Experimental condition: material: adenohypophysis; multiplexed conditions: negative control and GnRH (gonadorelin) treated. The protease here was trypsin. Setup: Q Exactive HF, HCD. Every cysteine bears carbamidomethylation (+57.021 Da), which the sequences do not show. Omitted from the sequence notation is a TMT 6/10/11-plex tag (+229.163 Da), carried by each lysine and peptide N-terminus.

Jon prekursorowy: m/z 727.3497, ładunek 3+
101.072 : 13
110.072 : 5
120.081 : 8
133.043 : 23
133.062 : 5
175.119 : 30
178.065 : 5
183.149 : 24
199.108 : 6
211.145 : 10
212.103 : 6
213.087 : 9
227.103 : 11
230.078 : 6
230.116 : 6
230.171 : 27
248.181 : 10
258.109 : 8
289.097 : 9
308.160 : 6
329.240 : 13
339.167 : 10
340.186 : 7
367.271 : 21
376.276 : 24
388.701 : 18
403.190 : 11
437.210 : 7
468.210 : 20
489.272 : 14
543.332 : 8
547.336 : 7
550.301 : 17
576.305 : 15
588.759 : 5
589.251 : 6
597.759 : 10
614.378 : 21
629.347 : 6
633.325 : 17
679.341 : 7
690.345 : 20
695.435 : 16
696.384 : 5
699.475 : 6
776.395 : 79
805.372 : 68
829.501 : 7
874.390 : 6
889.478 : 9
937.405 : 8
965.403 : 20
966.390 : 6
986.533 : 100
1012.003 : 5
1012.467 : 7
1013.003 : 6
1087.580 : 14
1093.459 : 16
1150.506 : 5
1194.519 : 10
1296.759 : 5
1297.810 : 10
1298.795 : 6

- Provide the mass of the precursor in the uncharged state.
  2179.027 Da, the result of (m/z minus 1.00728) times 3.

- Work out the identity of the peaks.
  {"y1": 175.119, "y3": 437.210, "y4": 550.301, "y5": 679.341, "y6": 776.395, "y6 2+": 388.701, "y7": 889.478, "y8": 986.533, "y9": 1087.580, "b1": 329.240, "b2": 489.272, "b3": 576.305, "b4": 633.325, "b5": 690.345, "b6": 805.372, "b7": 965.403, "b8": 1093.459, "b9": 1194.519, "a7": 937.405, "PL-CO internal": 183.149, "TP internal": 199.108, "PL internal": 211.145, "QT-H2O internal": 212.103, "PE internal": 227.103, "GGD internal": 230.078, "QT internal": 230.116, "CQ internal": 289.097, "LPE internal": 340.186, "imm Q": 101.072, "imm F": 120.081, "imm C(cam)": 133.043, "whole tag": 230.171}

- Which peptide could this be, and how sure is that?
  VCSGGDCQTPLPELFDR
Confidence: 0.99

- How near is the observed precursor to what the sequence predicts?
  Calc. m/z 727.3486, error +1.5 ppm.

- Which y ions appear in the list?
  y1, y3, y4, y5, y6, y7, y8 and y9.